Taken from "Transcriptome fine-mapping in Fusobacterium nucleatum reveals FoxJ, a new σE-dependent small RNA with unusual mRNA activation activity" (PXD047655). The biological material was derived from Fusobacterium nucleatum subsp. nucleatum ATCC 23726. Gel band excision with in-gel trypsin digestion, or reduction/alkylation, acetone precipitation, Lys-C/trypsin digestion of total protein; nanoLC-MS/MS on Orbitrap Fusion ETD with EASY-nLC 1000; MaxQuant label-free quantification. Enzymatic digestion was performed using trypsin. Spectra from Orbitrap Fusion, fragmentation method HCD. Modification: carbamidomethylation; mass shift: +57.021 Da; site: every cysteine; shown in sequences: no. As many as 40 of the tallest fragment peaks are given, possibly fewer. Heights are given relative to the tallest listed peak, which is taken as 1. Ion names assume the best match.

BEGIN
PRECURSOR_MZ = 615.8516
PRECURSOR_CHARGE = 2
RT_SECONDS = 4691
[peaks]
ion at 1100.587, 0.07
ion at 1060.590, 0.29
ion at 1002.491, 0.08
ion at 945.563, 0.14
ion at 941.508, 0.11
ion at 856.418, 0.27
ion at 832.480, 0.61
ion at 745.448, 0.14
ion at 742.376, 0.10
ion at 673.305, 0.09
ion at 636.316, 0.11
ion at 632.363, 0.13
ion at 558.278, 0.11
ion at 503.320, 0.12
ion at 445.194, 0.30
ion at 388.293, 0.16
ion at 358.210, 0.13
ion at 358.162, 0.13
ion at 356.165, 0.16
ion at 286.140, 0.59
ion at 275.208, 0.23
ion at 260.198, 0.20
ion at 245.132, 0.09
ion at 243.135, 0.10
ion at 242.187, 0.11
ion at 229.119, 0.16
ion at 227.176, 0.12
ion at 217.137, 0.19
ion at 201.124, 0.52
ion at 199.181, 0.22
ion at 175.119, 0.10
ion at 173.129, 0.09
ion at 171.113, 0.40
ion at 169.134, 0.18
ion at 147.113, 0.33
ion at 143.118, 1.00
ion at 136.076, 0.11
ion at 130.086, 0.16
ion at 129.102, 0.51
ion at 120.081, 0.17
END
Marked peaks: y1 +K = 147.113, y2 +K = 275.208, y3 +I = 388.293, y4 +D = 503.320, y5 +E = 632.363, y6 +L = 745.448, y7 +S = 832.480, y8 +I = 945.563, y9 +D = 1060.590, b2 +GI = 171.113, b3 +D = 286.140, y1-H2O = 129.102, y1-NH3 = 130.086, a2 = 143.118, int(IS-CO) = 173.129, int(IS) = 201.124, int(ID) = 229.119, int(IK) = 242.187, int(LE) = 243.135, int(LED) = 358.162, int(SLED) = 445.194
Best match: GIDISLEDIKK [near certain]
Mods: none
Molecular formula: C54H95N13O19
Calculated mass: 1229.6867 Da
Precursor error: +1.6 ppm
Backbone bonds with an ion: 9 of 10
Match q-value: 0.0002
From protein: DNA topoisomerase 1 (topA, D5RCN1)
Taxon: Fusobacterium nucleatum
Neutral mass: 1229.689 Da